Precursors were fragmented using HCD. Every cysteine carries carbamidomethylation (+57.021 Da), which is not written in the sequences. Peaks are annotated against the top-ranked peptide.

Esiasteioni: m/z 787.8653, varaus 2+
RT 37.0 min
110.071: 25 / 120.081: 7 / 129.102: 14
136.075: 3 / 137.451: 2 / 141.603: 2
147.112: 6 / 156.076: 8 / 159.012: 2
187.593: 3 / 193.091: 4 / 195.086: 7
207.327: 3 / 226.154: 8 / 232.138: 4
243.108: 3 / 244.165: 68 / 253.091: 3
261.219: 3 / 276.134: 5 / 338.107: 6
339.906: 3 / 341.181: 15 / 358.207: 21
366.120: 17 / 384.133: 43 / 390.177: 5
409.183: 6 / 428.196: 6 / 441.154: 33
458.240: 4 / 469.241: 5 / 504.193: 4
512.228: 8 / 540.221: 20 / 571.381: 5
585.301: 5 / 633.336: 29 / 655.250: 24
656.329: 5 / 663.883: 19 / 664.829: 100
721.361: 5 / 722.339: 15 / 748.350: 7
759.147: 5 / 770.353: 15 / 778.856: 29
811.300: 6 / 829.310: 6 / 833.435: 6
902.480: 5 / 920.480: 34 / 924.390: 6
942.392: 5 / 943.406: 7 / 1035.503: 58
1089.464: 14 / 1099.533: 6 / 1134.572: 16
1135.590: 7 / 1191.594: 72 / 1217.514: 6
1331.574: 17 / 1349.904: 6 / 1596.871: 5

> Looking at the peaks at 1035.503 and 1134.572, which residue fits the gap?
The separation is 99.069, consistent with valine (V) at residue mass 99.068.

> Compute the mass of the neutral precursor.
The calculation (m/z − 1.00728) × 2 returns 1573.716 Da.

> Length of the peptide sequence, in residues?
Peptide length = 14 residues.

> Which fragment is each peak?
immonium H = 110.071 | immonium F = 120.081 | y1-H2O = 129.102 | y1 = 147.112 | int(HG) = 195.086 | y2-H2O = 226.154 | int(QN) = 243.108 | y2 = 244.165 | int(DH) = 253.091 | int(FQ) = 276.134 | y3-NH3 = 341.181 | y3 = 358.207 | b3-H2O = 366.120 | b3 = 384.133 | int(FQN) = 390.177 | int(DHGV) = 409.183 | b4 = 441.154 | y4-NH3 = 469.241 | a5 = 512.228 | b5 = 540.221 | y5 = 633.336 | b6 = 655.250 | y12^2+ = 664.829 | y13^2+ = 722.339 | p-H2O^2+ = 778.856 | b8-H2O = 811.300 | b8 = 829.310 | y8-H2O = 902.480 | y8 = 920.480 | b9-H2O = 924.390 | b9 = 942.392 | y9 = 1035.503 | b10 = 1089.464 | y10 = 1134.572 | y11 = 1191.594 | b11 = 1217.514 | b12 = 1331.574

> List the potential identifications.
1) MDHGVDSSIFQNPK (prob. 99%)

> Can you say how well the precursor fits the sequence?
The mass error is -2.2 ppm, as the calculated m/z is 787.8670.

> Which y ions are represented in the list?
y1, y2, y3, y5, y8, y9, y10, y11, y12 and y13.

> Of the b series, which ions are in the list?
b3, b4, b5, b6, b8, b9, b10, b11 and b12.

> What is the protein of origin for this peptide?
Activating signal cointegrator 1 complex subunit 1 (ASCC1, Q8N9N2), residues 191 to 204.